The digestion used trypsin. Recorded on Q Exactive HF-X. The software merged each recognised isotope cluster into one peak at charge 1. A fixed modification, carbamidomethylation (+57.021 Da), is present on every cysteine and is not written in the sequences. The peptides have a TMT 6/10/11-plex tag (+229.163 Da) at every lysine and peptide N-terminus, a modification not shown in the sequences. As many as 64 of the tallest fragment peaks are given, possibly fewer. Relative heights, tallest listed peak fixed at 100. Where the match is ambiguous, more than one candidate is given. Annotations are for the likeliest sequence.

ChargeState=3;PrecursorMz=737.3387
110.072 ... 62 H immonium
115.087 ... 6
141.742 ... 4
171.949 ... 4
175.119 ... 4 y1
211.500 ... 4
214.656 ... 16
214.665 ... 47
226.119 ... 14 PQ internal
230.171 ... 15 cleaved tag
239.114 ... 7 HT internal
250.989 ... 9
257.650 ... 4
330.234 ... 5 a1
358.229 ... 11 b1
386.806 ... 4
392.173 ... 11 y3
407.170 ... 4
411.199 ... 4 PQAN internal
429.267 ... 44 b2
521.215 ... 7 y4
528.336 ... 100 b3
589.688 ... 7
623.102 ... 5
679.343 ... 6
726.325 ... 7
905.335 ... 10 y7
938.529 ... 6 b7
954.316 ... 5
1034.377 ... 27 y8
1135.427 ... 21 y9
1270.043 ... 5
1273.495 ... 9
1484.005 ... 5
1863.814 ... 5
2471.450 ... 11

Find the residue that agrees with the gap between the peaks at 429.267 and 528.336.
The gap is 99.069, which matches valine (V), residue mass 99.068.

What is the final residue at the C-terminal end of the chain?
Arginine (R).

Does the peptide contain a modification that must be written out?
No modification to report.

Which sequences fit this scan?
QAVPQANHTESCHECGR
Est. probability: 99%
Lower-ranked matches: none found

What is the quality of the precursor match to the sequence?
That is an error of -0.6 ppm, since the calculated m/z is 737.3391.

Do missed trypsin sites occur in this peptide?
None were missed.